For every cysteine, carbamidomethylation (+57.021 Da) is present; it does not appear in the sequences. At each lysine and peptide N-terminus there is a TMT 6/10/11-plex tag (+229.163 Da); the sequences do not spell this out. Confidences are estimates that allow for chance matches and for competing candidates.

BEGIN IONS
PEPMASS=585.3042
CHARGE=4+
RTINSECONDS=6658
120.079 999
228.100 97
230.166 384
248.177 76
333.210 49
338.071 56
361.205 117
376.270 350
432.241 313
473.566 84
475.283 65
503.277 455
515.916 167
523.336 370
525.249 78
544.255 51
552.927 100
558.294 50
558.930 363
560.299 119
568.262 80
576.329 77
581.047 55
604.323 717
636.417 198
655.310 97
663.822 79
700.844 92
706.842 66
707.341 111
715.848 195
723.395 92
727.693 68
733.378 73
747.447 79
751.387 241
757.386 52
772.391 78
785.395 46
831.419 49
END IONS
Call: MAATFIGNSTAIQELFK with a calcium ion in place of two protons (+37.947 Da); the site is not settled (90%)
Protein: Tubulin beta-4A chain (Tubb4a, Q9D6F9); Location: 363-379; Protein's organism: Mus musculus; Measured neutral mass: 2337.188 Da
Identified fragments: 376.27: y1+, 523.34: y2+, 636.42: y3+, 558.29: y7++, 361.21: b1+, 432.24: b2+, 503.28: b3+, 604.32: b4+, 751.39: b5+, 785.40: y4-H2O+, 700.84: y10-NH3++, 733.38: b5-H2O+, 333.21: a1+, 475.28: a3+, 576.33: a4+, 723.40: a5+, 581.05: parent-NH3++++, 120.08: F immonium, 230.17: tag ion

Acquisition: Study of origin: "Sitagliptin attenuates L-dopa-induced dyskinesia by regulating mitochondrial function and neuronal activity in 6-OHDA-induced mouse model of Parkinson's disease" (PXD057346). Sampled organism(s): Mus musculus. Experimental condition: run type: fraction series; material: striatum; mixed conditions: vehicle + L-dopa and sitagliptin + L-dopa; fraction: fraction 03. The digest was prepared with trypsin. Measured on Orbitrap Exploris 240 (HCD).